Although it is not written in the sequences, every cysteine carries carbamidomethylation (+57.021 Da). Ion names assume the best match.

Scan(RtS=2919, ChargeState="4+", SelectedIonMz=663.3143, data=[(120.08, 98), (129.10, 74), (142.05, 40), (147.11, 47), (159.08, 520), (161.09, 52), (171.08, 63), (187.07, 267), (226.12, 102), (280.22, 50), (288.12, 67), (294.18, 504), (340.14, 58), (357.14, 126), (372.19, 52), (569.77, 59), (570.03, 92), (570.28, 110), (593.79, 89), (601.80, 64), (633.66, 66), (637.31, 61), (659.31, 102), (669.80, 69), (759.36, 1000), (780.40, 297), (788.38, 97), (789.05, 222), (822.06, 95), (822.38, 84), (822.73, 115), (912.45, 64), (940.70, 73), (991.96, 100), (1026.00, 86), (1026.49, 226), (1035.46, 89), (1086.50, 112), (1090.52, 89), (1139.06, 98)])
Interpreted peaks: y1 +K 147.11, y2 +F 294.18, y6 780.40, y8 +YF 1090.52, y14++ 912.45, y16++ +VQ 1026.00, y18+++ +PQ 759.36, y19+++ +S 788.38, y20+++ +T 822.06, b2 +N[Deamidated]A 187.07, b3 +T 288.12, y1-H2O 129.10, b4-H2O 357.14, a2 159.08, PQ internal 226.12, DKQ internal 372.19, imm(F) 120.08
Putative peptide: N[Deamidated]ATSPQVQRPSFMDYFDKQDFK
Chance of being right: 90%
Lower-ranked matches: n/a
Modified residues: deamidation on N1; Mass error: +4.2 ppm; Matched intensity: 63%; Organism: Homo sapiens; Neutral mass: 2649.228 Da; Order not shown by the fragments: N1-A2, P5-Q6, V7-Q8, R9-D14, Y15-F16, D17-D20

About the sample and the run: The analysed material came from Homo sapiens. Proteins were proteolysed with trypsin. MS2 fragmentation method: HCD.